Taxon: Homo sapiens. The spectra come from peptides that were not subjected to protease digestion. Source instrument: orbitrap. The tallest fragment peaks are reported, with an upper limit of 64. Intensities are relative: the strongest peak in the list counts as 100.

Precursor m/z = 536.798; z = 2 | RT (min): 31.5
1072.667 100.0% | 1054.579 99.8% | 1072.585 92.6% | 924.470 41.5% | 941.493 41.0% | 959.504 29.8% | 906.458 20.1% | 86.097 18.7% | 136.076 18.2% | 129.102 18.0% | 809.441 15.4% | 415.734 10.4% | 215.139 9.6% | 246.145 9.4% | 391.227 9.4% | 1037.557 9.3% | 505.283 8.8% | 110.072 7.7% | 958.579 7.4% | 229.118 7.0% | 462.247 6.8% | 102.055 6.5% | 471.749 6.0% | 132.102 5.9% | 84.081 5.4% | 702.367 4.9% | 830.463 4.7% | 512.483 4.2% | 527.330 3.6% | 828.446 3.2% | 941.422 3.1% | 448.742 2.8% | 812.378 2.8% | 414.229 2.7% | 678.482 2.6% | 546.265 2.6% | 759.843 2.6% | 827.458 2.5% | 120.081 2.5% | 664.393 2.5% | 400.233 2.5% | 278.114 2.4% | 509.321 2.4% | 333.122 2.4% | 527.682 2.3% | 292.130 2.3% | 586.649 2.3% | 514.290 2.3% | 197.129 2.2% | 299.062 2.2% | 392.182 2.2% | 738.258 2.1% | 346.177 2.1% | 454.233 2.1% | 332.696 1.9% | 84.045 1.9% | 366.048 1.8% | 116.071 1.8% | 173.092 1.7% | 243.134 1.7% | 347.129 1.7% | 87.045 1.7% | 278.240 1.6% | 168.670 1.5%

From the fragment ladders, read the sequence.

A neutral mass of 1071.581 Da follows from the precursor at m/z 536.798 with charge 2+.

Series: y; read from: C-terminus; start: water plus a proton (19.018):
y1 132.102: +113.084 = L/I
y2 246.145: +114.043 = N
y4 546.265: +300.120 = tentatively H + Y, or N + W, order unknown
y5 702.367: +156.102 = R
y6 830.463: +128.096 = K
Delta mass, final y ion to intact peptide (MH+): 242.13 = tentatively E + L/I, or K + N, order unknown

With a proton (1.007) as the starting point, the b ladder from the N-terminus reads:
b2 243.134: +242.127 = tentatively E + L/I, or K + N, order unknown
b4 527.330: +284.196 = tentatively K + R, order unknown
b5 664.393: +137.063 = H
b6 827.458: +163.065 = Y
b7 941.493: +114.035 = N
From: last b ion; to: whole peptide (MH+ - H2O); difference: 113.09 = L/I

From these steps alone: <gap 242.127>KRHYNL. Mass does not tell L from I, so L stands for either.

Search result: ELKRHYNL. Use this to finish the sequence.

242.127 Da is EL, whose residues add up to 242.127.
Peptide mass: 1071.583 Da (calculated).

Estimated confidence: very strong
Peak assignments:
- y1, 132.102
- y2, 246.145
- y4, 546.265
- y5, 702.367
- y6, 830.463
- y6++, 415.734
- b2, 243.134
- b4, 527.330
- b5, 664.393
- b5++, 332.696
- b6, 827.458
- b6++, 414.229
- b7, 941.493
- y2-NH3, 229.118
- y3-NH3, 392.182
- b4-H2O, 509.321
- b6-H2O, 809.441
- b7-NH3, 924.470
- b7-H2O++, 462.247
- a1, 102.055
- a2, 215.139
- p, 1072.585
- Imm-E-H2O, 84.045
- Imm-K-NH3, 84.081
- Imm-L/I, 86.097
- Imm-H, 110.072
- Imm-Y, 136.076